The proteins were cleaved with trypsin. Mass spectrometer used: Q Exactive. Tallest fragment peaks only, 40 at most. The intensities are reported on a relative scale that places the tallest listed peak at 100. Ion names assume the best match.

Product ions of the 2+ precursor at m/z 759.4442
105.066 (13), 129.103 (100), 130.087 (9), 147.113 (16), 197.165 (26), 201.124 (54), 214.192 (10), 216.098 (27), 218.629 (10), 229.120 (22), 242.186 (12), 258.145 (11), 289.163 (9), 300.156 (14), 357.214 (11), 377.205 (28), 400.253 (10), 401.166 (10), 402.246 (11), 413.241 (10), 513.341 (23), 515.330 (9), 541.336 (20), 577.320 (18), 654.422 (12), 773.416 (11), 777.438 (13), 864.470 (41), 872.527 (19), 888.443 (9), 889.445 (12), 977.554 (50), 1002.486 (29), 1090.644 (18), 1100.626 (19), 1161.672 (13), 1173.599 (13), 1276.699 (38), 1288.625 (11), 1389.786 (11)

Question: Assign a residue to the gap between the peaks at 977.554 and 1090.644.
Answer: Difference 113.090, in line with leucine or isoleucine (L/I) (residue mass 113.084).

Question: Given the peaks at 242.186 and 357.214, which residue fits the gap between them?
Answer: Delta = 115.028; match: aspartate (D) (residue mass 115.027).

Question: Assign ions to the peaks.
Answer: 129.103 -> y1-H2O | 130.087 -> y1-NH3 | 147.113 -> y1 | 201.124 -> internal IS | 214.192 -> a2 | 242.186 -> b2 | 258.145 -> y2-H2O | 300.156 -> internal IDA | 357.214 -> b3 | 377.205 -> y3 | 413.241 -> internal IDAI | 513.341 -> a5 | 541.336 -> b5 | 577.320 -> y5 | 654.422 -> b6 | 777.438 -> y7 | 864.470 -> y8 | 977.554 -> y9 | 1090.644 -> y10 | 1161.672 -> y11 | 1276.699 -> y12 | 1389.786 -> y13

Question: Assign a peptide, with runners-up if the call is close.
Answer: KIDAIISSLSITEK 99%
Further peaks fit a co-eluting peptide: DLDGLNDEELLNR, 2+, precursor 758.37. Ions: 229.120 -> b2 | 289.163 -> y2 | 401.166 -> b4 | 402.246 -> y3 | 515.330 -> y4 | 773.416 -> y6 | 888.443 -> y7 | 1002.486 -> y8